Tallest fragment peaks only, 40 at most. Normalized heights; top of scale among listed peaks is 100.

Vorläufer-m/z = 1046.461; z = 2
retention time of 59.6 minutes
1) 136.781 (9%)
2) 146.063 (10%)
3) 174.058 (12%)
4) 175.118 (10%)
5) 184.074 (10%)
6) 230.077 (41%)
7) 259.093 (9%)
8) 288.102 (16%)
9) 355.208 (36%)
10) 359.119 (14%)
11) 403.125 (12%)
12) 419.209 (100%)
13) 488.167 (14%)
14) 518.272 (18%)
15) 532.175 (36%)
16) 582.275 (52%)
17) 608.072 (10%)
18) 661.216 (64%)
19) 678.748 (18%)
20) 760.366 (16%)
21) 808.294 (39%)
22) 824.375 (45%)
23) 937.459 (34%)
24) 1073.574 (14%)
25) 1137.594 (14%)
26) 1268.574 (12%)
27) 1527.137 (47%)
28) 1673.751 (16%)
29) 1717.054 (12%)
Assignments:
175.118  y1 +R
419.209  y3 +PM[Oxidation]
582.275  y4 +Y
824.375  y6 +NQ
937.459  y7 +L
1137.594  y9 +SL
174.058  b1 +[Acetyl]-M
288.102  b2 +N
403.125  b3 +D
532.175  b4 +E
661.216  b5 +E
808.294  b6 +F
1268.574  b10
355.208  y3-CH4SO
518.272  y4-CH4SO
1073.574  y9-CH4SO
146.063  a1
230.077  int(ND)
259.093  int(EE)
359.119  int(NDE)
488.167  int(NDEE)
Call: [Acetyl]-MNDEEFFSLLNQYPM[Oxidation]R - almost certain
Molecular formula: C92H134N22O30S2 | Intensity explained: 81% | Bonds covered: 12 of 15 | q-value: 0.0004 | Protein: Putative uncharacterized protein DDB_G0289159 (DDB_G0289159, Q54HX2) | Protein positions: 1-16 | Measured neutral mass: 2090.907 Da | Order taken from the database: S8-L9, N11-Q12, P14-M15

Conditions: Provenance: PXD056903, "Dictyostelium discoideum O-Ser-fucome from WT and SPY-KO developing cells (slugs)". The biological material was derived from Dictyostelium discoideum. O-fucosylated proteins of Dictyostelium discoideum slugs were captured by immunoprecipitation with anti-O-Ser-fucose antibodies. Wild-type AX3 was compared with a spy knockout lacking the O-fucosyltransferase, using three biological replicates with three technical replicates each. Sample conditions: strain: AX3; genotype: wild type; treatment: immunoprecipitation with anti-O-Ser-fucose antibody; extract: anti-FOS immunoprecipitate. Proteolytic enzyme: trypsin. Instrument used: Q Exactive Plus. Fragmentation used: HCD.